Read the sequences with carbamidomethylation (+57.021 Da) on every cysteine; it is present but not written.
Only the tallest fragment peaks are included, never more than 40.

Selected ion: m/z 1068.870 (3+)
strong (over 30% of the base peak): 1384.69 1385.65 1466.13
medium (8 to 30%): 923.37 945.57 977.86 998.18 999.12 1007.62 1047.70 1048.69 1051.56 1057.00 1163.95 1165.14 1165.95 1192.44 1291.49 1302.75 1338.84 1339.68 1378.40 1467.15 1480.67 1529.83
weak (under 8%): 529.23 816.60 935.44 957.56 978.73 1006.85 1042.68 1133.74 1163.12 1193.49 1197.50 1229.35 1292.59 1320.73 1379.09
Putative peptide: GRDSIPNIYAKNVVSEGLVEQEQLDGM[+15.9949]VK
Conf.: 0.90
Monoisotopic mass: 3203.6132 Da; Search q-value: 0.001; Stretches of unproven order: G1-I5, P6-L18, E20-Q21, E22-L24, G26-M27
Fragment annotation: 529.23 is b5, 935.44 is y8, 957.56 is b18++, 998.18 is b19-H2O++ or y27+++, 1006.85 is b19++, 1192.44 is y10, 1193.49 is y10 M+1, 1197.50 is b11-H2O, 1291.49 is y11, 1292.59 is y11 M+1, 1320.73 is b24++, 1338.84 is y24++, 1378.40 is b25++, 1480.67 is b27++, 1529.83 is b28++

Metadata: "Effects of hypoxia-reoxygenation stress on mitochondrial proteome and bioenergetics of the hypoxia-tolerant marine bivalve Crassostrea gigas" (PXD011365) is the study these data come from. The sample comes from Magallana gigas. The sample: material: gill mitochondria; extract: phosphoprotein-enriched mitochondrial proteins. The peptides come from proteins digested with trypsin. Expect fragment mass errors of up to 0.5 m/z.